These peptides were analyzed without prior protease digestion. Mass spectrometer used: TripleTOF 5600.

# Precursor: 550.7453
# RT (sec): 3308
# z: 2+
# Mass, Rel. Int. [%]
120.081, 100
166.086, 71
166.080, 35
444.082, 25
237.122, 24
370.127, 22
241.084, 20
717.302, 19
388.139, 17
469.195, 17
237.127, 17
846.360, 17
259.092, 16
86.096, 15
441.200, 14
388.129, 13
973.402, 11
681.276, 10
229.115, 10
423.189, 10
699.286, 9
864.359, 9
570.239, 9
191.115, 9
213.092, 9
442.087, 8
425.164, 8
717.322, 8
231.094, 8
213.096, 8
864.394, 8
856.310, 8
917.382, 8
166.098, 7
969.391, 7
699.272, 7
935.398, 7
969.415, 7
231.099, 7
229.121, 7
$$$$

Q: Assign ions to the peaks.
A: 166.09 [y1 +F] | 237.12 [y2 +A] | 259.09 [b2 +EE] | 388.14 [b3 +E] | 717.30 [b6 +VET] | 864.36 [b7 +F] | 935.40 [b8 +A] | 241.08 [b2-H2O] | 370.13 [b3-H2O] | 469.20 [b4-H2O] | 699.29 [b6-H2O] | 846.36 [b7-H2O] | 917.38 [b8-H2O] | 231.10 [a2] | 120.08 [imm F]

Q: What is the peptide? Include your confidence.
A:
- EEEVETFAF (prob. 99%)

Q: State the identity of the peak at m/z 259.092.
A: The peak at m/z 259.092 is assigned to b2, which represents the first 2 residues (EE), charge 1+.

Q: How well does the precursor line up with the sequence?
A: The error is +4.6 ppm relative to the theoretical m/z of 550.7428.

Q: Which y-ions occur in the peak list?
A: y1 and y2.

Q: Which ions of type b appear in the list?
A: b2, b3, b6, b7 and b8.